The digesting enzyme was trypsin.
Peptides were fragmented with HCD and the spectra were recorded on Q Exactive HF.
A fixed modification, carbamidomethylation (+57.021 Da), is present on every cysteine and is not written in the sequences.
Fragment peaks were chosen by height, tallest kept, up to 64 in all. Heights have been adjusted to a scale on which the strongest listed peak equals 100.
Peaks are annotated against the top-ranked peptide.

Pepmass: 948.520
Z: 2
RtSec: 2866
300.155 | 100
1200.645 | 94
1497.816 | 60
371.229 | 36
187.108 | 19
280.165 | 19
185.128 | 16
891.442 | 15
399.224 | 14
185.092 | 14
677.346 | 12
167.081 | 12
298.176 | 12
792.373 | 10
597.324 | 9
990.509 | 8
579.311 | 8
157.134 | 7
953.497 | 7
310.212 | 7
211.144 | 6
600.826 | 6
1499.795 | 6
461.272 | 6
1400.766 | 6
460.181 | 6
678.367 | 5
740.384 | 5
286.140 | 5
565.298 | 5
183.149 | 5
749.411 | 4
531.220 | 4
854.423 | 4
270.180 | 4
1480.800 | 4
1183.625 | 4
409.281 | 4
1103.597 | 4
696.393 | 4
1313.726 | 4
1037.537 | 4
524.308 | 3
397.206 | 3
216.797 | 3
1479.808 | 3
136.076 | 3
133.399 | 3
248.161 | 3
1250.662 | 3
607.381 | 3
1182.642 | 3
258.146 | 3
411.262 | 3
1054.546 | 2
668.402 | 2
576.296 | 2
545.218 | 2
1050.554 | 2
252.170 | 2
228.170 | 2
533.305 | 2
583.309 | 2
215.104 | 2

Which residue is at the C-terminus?
K (lysine).

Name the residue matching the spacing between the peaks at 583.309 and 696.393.
The two peaks differ by 113.084; this matches leucine or isoleucine (L/I), residue mass 113.084.

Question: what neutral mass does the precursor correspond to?
Multiplying (m/z − 1.00728) by 2 gives a neutral mass of 1895.025 Da.

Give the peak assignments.
y2+ +TK = 248.161; y4+ +NV = 461.272; y5+ +D = 576.296; y6+ +T = 677.346; y7+ +D = 792.373; y8+ +V = 891.442; y9+ +V = 990.509; y10+ +L = 1103.597; y11+ +P = 1200.645; y11++ = 600.826; y12+ +I = 1313.726; y13+ +S = 1400.766; y14+ +P = 1497.816; y14++ = 749.411; b2+ +IA = 185.128; b3+ +D = 300.155; b4+ +V = 399.224; b6+ +PS = 583.309; b7+ +I = 696.393; y11-H2O+ = 1182.642; y11-NH3+ = 1183.625; y14-H2O+ = 1479.808; y14-NH3+ = 1480.800; b6-H2O+ = 565.298; a2+ = 157.134; a4+ = 371.229; a7+ = 668.402; PS-H2O internal = 167.081; IP-CO internal = 183.149; PS internal = 185.092; DV-CO internal = 187.108; IP internal = 211.144; DV internal = 215.104; PSI-H2O internal = 280.165; ADV internal = 286.140; PSI internal = 298.176; PLV internal = 310.212; PLVV internal = 409.281; SIPL internal = 411.262; PLVVD internal = 524.308; PSIPLV internal = 607.381

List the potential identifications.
{"IADVPSIPLVVDTDNVTK": "secure"}